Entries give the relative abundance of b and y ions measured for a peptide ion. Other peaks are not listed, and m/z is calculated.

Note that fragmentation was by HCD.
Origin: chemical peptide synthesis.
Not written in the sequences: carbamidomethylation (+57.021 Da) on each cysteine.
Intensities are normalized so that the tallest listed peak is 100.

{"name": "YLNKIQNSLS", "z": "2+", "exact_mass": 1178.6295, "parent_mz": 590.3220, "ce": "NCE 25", "mz": [106.050,219.134,277.155,306.166,391.198,437.743,481.259,519.293,537.801,548.267,632.377,760.435,789.446,874.478,903.489,961.510,1016.573], "intensity": [26,32,47,16,11,37,79,16,58,11,21,26,11,42,100,79,11], "ann": ["y1","y2","b2","y3","b3","b7^2+","b8^2+","b4","b9^2+","y5","b5","b6","y7","b7","y8","b8","y9"]}

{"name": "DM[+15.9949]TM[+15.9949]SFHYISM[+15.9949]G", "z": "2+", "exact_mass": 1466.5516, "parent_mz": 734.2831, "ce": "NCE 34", "mz": [223.075,263.070,310.107,364.117,423.191,441.660,511.153,523.191,586.254,723.313,870.381,882.312,957.413,1045.375,1104.449,1158.459,1205.497], "intensity": [70,69,100,21,6,8,5,6,7,15,5,25,10,24,9,9,9], "ann": ["y2","b2","y3","b3","y4","b7^2+","b4","b8^2+","y5","y6","y7","b7","y8","b8","y9","b9","y10"]}

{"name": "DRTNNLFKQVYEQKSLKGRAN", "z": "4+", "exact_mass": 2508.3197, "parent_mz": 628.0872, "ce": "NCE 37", "mz": [133.061,272.135,301.138,373.219,417.220,487.226,501.296,545.315,559.291,601.269,608.825,647.349,658.399,696.883,714.353,745.432,760.913,824.960,861.421,873.526,898.494,989.516,1001.585,1293.691], "intensity": [41,5,16,8,40,16,6,39,27,100,15,28,29,22,61,58,28,14,68,17,7,18,15,6], "ann": ["y1","b2","b5^2+","y7^2+","y4","b4","y9^2+","y5","b9^2+","b5","b10^2+","y11^2+","y6","y12^2+","b6","y7","y13^2+","y14^2+","b7","y8","y15^2+","b8","y9","y11"]}